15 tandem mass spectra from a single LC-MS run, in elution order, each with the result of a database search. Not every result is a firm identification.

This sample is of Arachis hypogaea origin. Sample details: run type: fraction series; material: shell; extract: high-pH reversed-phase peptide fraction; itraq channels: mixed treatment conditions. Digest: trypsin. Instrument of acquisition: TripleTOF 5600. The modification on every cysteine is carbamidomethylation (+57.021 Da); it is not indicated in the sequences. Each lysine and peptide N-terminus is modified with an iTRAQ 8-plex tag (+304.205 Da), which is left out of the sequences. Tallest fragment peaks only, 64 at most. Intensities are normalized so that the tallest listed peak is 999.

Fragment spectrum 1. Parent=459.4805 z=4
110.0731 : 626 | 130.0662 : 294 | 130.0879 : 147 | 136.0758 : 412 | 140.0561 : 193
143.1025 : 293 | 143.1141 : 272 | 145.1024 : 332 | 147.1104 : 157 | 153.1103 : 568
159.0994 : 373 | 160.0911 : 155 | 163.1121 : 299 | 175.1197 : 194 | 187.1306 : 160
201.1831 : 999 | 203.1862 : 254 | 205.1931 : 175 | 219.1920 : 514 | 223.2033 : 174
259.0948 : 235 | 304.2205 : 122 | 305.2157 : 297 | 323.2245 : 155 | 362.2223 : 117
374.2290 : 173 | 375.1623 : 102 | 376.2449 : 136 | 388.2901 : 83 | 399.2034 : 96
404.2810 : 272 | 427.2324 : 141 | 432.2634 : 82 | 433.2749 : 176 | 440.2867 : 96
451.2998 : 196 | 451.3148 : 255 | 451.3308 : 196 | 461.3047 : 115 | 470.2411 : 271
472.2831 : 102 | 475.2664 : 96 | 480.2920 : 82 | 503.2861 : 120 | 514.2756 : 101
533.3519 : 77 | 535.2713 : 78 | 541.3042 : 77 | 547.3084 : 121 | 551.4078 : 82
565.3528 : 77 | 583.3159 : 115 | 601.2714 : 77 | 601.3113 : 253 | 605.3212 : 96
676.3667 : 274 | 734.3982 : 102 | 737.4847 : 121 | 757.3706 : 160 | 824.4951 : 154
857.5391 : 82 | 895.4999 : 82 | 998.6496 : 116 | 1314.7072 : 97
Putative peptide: no confident match

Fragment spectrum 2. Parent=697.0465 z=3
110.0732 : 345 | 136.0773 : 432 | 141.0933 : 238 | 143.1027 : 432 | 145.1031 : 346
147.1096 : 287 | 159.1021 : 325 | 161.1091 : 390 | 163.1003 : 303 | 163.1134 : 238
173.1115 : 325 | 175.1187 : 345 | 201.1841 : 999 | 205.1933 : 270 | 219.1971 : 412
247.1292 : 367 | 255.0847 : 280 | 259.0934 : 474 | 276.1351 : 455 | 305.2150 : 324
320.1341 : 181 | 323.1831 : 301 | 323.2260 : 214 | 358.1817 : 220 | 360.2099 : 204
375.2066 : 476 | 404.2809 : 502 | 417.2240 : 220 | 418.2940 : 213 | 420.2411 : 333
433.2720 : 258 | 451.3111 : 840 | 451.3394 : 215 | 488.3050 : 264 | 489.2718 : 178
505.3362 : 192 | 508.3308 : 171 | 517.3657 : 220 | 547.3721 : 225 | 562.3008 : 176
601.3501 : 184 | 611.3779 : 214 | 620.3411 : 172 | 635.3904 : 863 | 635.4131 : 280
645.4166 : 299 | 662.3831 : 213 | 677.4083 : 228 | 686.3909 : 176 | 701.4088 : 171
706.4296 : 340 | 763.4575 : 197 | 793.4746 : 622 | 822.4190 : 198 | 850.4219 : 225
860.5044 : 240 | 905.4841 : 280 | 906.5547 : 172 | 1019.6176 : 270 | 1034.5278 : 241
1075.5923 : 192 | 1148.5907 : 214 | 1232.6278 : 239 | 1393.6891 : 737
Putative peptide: unknown

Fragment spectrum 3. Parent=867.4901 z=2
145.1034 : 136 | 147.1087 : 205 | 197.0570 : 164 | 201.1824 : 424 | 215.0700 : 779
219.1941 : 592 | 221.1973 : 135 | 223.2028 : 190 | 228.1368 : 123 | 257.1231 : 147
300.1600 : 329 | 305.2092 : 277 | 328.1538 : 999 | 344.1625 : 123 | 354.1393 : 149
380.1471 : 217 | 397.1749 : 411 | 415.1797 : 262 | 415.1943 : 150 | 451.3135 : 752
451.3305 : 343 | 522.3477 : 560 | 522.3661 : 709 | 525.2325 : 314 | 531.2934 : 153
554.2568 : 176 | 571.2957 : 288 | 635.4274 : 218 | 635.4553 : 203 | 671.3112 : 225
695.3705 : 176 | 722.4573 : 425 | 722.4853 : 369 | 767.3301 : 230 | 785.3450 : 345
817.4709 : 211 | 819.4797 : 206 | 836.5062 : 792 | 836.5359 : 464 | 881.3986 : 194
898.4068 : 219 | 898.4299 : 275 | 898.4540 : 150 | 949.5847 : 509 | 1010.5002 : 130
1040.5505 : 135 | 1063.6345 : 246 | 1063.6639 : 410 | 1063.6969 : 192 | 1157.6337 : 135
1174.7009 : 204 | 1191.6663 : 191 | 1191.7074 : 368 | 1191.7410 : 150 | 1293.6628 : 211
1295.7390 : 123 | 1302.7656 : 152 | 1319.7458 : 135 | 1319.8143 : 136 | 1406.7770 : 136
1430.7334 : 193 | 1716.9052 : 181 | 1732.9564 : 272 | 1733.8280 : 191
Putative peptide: no confident match

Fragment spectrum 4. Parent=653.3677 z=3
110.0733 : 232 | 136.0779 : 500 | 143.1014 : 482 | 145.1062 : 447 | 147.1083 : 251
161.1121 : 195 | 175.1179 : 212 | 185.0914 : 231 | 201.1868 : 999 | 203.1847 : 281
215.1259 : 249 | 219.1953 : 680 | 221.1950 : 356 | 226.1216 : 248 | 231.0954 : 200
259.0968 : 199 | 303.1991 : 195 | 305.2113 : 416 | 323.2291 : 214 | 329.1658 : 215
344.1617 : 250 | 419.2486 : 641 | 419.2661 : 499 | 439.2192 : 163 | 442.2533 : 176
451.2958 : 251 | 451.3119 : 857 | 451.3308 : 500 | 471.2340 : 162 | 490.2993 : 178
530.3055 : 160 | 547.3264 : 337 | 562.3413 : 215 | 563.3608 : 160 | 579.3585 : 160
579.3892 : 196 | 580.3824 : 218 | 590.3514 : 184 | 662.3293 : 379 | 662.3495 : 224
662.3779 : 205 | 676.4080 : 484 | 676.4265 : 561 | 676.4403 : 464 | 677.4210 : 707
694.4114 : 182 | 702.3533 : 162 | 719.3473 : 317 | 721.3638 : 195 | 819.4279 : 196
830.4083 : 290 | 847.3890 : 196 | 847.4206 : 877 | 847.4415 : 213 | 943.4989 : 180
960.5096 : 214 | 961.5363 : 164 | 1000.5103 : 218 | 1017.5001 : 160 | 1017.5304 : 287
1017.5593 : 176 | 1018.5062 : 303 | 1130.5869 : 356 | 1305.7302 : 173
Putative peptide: unidentified

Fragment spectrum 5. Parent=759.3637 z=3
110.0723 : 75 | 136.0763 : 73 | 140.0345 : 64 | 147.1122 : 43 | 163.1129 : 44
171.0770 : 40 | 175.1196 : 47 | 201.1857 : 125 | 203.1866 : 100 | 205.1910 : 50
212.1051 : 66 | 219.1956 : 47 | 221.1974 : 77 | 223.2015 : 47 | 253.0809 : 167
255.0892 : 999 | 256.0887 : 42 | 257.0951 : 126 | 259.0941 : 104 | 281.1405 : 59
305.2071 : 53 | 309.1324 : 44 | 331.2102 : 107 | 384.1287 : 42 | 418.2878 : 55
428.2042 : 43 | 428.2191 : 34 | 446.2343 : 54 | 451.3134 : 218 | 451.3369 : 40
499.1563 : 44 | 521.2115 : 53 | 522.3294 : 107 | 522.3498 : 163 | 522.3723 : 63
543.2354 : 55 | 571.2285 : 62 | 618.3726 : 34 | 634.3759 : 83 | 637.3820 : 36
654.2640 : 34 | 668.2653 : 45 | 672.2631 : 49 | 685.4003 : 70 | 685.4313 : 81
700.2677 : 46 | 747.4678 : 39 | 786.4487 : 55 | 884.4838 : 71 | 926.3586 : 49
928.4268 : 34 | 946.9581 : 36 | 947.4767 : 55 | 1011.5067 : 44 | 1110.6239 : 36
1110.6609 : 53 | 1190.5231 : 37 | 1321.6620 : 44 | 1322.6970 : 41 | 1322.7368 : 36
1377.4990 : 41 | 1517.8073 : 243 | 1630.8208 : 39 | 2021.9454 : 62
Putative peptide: unidentified

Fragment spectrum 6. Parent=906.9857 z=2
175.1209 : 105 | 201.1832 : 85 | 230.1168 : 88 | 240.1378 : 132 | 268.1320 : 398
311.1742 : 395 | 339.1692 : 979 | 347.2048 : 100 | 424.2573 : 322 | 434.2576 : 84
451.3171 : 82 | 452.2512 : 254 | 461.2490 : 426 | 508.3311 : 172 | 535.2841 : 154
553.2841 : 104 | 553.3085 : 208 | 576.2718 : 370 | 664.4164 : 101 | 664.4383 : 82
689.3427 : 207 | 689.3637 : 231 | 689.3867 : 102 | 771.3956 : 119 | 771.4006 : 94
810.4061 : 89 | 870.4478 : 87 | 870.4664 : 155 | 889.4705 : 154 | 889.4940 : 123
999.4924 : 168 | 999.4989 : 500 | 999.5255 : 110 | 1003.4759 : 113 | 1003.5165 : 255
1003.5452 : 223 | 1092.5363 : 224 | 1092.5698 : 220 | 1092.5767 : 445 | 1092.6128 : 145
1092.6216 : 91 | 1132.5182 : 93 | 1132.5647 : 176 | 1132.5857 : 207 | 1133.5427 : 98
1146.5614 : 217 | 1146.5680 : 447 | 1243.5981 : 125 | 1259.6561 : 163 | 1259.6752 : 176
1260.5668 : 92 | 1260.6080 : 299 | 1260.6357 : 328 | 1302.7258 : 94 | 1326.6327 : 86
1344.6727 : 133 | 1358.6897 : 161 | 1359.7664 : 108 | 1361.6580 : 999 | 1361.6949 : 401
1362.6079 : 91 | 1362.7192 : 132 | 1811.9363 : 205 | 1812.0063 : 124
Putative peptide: none found

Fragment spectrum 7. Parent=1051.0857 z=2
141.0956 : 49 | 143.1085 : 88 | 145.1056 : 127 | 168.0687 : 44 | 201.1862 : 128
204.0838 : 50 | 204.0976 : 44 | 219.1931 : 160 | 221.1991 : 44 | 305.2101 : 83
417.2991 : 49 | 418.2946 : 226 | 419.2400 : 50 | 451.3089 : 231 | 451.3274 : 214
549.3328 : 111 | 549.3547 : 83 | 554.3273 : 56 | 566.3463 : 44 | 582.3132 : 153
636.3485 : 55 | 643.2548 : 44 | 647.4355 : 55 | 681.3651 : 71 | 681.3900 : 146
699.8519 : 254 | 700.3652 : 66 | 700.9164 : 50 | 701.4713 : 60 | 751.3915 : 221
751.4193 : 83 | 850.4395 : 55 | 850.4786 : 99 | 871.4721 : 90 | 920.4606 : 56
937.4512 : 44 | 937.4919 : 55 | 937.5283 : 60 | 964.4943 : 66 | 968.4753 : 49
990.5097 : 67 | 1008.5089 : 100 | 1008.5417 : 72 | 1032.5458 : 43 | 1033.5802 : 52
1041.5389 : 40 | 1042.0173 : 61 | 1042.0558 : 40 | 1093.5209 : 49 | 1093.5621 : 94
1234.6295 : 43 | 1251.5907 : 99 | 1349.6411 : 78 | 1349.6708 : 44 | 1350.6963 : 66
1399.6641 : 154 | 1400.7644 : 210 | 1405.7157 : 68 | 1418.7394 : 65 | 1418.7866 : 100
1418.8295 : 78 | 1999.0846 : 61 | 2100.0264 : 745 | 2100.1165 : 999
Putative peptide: LERM[Oxidation]GTNEDVNAK
Assignment confidence: tentative, 40%
Explained peaks: 1093.56 y7+; 699.85 y10++; 418.29 b1+; 850.48 b4+; 1008.54 b6+; 1234.63 y9-NH3+; 1349.64 b9-NH3+; 1042.06 parent-H2O++; 305.21 intact tag

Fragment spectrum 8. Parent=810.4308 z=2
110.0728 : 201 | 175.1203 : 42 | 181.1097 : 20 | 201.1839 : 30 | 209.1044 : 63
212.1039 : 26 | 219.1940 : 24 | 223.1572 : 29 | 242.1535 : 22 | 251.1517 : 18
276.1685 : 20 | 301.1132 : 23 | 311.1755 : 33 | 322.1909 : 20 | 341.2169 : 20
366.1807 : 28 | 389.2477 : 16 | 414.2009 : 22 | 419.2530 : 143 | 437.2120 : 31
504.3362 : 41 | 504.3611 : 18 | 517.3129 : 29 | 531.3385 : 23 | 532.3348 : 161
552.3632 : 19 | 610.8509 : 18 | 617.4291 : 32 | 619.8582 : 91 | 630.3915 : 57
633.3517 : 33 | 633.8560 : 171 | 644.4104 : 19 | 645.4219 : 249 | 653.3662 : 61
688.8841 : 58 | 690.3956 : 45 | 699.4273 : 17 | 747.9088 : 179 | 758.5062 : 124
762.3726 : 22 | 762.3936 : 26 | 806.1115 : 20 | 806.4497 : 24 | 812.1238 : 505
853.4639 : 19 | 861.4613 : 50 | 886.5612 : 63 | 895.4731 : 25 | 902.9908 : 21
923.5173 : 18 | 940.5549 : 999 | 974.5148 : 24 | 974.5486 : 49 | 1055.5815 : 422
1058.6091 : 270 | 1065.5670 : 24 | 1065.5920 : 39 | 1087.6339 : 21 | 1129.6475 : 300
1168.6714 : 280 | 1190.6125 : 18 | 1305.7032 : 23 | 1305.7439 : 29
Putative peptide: unknown

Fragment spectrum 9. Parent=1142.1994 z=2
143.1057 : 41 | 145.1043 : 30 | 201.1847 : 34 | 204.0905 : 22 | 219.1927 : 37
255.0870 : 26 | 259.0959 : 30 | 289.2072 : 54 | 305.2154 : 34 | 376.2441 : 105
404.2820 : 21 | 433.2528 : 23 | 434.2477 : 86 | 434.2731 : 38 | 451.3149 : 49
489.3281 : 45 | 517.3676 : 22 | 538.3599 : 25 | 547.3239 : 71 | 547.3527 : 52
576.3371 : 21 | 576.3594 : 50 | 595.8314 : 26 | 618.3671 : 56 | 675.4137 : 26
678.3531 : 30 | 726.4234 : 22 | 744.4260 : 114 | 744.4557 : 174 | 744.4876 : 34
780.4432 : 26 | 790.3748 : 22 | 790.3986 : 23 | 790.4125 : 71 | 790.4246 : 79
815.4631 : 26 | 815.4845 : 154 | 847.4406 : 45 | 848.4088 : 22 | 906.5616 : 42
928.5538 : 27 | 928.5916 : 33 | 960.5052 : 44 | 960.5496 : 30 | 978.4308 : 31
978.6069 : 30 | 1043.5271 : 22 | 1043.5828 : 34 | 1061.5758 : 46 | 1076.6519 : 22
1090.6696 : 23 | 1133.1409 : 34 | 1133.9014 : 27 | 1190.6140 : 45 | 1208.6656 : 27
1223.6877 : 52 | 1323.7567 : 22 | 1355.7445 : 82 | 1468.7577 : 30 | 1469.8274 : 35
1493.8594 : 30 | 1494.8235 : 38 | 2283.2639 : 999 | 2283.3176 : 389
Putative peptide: no confident match

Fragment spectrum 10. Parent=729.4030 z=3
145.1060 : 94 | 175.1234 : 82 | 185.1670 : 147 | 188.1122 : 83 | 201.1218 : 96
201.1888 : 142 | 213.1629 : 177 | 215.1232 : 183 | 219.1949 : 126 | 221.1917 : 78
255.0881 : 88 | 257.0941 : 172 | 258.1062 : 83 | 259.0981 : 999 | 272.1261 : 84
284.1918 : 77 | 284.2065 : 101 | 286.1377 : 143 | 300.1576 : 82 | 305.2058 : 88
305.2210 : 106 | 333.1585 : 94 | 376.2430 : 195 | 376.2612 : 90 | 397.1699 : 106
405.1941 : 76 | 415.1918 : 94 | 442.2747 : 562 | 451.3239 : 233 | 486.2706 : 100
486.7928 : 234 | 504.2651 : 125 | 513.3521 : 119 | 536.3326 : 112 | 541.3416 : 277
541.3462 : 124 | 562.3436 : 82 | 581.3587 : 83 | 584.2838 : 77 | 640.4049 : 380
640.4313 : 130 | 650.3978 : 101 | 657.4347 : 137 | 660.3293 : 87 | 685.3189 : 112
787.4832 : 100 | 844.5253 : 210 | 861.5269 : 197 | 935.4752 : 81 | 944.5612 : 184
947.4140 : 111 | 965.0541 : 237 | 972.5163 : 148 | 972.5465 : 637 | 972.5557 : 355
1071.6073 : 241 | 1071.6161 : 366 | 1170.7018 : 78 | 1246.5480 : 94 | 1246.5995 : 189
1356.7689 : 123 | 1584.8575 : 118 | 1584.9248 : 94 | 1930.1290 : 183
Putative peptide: not identified

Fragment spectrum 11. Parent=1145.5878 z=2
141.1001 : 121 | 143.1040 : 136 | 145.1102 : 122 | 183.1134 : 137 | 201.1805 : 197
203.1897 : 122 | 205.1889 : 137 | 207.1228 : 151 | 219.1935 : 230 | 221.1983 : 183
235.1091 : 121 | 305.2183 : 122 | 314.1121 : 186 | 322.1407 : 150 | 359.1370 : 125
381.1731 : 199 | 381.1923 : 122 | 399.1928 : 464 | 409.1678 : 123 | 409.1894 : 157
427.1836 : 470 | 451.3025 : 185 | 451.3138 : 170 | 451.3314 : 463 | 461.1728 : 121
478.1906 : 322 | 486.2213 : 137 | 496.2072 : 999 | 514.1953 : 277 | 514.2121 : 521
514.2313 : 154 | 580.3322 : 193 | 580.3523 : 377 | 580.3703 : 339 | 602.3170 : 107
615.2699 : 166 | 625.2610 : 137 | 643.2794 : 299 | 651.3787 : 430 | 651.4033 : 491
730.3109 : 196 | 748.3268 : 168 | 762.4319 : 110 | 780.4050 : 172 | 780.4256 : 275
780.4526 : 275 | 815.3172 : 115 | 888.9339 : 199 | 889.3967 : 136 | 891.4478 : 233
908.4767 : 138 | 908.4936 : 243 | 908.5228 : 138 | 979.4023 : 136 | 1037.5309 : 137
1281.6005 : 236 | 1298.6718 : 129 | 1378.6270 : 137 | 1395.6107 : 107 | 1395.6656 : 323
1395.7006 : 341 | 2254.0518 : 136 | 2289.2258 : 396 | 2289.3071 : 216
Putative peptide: no confident match

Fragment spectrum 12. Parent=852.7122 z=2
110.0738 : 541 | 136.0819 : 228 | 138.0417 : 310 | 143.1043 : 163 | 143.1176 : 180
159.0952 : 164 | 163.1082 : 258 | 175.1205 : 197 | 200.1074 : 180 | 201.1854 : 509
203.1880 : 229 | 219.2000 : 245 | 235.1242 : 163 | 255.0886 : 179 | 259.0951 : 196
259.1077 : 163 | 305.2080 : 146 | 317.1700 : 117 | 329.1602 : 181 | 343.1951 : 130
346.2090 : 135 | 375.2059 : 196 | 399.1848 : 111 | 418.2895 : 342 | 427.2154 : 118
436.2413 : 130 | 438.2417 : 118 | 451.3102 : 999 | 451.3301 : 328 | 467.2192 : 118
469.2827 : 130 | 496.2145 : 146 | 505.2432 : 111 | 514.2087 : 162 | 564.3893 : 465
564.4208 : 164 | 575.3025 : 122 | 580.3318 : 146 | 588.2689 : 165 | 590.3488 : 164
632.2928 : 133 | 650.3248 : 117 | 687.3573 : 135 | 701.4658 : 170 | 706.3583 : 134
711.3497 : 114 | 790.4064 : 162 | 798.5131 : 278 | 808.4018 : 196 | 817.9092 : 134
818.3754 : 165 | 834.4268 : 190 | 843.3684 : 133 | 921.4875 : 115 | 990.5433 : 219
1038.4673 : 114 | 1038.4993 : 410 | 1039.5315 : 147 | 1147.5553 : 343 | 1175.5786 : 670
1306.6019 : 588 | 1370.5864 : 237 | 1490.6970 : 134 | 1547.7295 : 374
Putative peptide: unassigned

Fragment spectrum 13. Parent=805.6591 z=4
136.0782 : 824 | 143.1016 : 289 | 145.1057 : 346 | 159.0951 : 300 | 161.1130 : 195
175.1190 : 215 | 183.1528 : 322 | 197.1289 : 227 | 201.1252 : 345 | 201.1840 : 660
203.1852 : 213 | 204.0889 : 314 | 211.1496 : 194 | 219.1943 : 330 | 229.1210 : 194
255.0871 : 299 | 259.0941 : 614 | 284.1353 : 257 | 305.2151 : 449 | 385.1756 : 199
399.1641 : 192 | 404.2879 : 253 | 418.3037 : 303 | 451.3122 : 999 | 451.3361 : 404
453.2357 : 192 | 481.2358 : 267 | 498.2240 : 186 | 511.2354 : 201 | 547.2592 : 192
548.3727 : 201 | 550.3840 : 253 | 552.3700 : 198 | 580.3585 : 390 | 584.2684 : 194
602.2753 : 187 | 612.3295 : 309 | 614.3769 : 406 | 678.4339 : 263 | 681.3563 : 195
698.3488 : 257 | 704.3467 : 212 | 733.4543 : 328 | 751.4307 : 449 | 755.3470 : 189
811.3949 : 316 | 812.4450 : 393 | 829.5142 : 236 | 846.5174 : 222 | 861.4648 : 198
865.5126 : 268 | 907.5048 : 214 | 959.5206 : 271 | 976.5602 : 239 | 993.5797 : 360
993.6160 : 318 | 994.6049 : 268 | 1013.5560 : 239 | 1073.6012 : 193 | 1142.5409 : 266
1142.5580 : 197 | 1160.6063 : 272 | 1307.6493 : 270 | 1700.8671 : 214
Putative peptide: SYGSLFNSFYELESDYYVHYK
Assignment confidence: fairly confident, 90%
PTMs: only the fixed ones; Monoisotopic mass: 3218.5698 Da; Backbone bonds with an ion: 9 of 20; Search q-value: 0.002
Explained peaks: 451.31 y1+; 614.38 y2+; 751.43 y3+; 1013.56 y5+; 612.33 b3+; 812.45 b5+; 959.52 b6+; 1160.61 b8+; 1307.65 b9+; 681.36 b4-H2O+; 1142.56 b8-H2O+; 136.08 Y immonium

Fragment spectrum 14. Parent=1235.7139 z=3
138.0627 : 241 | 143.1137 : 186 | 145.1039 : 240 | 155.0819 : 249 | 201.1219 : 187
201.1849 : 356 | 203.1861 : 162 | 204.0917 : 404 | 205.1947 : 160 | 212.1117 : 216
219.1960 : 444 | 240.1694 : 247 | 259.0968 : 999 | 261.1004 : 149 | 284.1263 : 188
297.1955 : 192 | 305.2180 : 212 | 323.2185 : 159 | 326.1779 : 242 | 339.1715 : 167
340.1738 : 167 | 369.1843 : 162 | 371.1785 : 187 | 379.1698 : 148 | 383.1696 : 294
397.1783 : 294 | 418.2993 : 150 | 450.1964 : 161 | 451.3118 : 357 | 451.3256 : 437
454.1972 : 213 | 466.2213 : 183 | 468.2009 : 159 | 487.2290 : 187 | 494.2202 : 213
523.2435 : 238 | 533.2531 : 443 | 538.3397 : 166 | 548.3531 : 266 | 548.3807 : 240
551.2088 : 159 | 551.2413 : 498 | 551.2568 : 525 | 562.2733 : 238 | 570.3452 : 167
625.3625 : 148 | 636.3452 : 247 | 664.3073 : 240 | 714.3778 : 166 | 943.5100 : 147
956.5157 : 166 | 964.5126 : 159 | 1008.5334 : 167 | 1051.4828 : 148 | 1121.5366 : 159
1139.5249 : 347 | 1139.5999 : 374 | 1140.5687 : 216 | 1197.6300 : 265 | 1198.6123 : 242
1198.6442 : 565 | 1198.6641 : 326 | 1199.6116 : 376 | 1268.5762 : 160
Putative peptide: unidentified

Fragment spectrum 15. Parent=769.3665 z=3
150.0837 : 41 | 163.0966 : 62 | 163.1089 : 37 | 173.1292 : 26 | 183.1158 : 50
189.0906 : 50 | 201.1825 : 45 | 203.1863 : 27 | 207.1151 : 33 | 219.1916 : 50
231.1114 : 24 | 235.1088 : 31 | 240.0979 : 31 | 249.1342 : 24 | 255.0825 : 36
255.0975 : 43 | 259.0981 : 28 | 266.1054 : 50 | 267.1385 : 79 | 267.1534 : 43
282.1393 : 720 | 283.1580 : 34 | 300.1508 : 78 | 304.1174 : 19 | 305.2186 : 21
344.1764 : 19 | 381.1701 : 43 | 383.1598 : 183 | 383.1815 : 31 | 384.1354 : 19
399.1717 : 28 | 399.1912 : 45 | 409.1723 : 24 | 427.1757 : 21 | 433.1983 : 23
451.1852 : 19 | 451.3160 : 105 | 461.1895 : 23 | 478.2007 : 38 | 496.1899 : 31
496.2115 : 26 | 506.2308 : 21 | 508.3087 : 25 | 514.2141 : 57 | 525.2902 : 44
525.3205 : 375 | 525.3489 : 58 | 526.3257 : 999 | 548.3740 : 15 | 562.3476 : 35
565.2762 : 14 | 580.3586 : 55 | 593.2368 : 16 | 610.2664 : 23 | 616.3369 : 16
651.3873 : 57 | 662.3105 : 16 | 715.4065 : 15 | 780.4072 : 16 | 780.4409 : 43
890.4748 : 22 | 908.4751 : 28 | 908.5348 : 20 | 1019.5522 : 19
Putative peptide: no reliable match